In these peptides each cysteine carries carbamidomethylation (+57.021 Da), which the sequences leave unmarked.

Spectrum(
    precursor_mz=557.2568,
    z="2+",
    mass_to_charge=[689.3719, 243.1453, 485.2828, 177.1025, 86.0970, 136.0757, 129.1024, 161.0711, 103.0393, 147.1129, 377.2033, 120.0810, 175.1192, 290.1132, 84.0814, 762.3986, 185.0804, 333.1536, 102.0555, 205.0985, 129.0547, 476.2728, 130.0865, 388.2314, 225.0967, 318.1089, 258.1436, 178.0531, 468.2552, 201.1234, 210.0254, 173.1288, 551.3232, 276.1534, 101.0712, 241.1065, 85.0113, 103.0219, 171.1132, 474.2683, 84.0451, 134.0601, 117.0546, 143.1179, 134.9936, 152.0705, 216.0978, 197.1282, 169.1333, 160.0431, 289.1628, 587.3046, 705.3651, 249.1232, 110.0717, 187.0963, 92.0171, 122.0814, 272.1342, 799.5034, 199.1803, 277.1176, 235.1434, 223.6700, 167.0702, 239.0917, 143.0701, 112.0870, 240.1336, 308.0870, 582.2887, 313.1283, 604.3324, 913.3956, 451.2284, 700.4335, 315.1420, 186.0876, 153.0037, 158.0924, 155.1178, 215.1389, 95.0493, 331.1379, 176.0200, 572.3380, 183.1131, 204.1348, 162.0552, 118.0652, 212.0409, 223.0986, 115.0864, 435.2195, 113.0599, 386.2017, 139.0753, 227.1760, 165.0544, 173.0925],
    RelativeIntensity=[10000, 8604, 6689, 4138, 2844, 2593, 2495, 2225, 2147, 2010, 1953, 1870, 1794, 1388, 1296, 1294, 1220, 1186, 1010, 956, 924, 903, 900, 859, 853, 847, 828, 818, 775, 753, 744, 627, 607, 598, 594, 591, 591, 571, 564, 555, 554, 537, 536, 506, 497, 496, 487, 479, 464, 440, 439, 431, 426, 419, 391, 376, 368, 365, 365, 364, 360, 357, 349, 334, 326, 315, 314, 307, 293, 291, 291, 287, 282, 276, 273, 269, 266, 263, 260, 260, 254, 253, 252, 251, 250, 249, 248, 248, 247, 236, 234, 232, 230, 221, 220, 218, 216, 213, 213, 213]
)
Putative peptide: LSSEDFGSSGK
Confidence: high, 90%
Monoisotopic mass: 1112.4986 Da
Mass error: +0.4 ppm
Matched intensity: 17%
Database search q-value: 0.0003
Observed mass: 1112.499 Da
Stretches of unproven order: L1-S2, S3-D5, G7-S9
Labelled peaks: 86.0970: imm L/I, 129.1024: y1-H2O, 147.1129: y1, 120.0810: imm F, 84.0814: imm K-NH3, 102.0555: imm E, 130.0865: y1-NH3, 201.1234: b2, 173.1288: a2, 84.0451: imm E-H2O, 582.2887: y6, 913.3956: y9, 183.1131: b2-H2O, 204.1348: y2, 435.2195: y5

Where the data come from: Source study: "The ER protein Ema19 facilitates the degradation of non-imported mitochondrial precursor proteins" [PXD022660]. Organisms in this study: Chlamydomonas reinhardtii and Saccharomyces cerevisiae. The peptides come from proteins digested with trypsin. MS/MS acquired on Q Exactive HF. Multiply charged fragments may be listed at their singly charged m/z, since the data were charge-deconvoluted.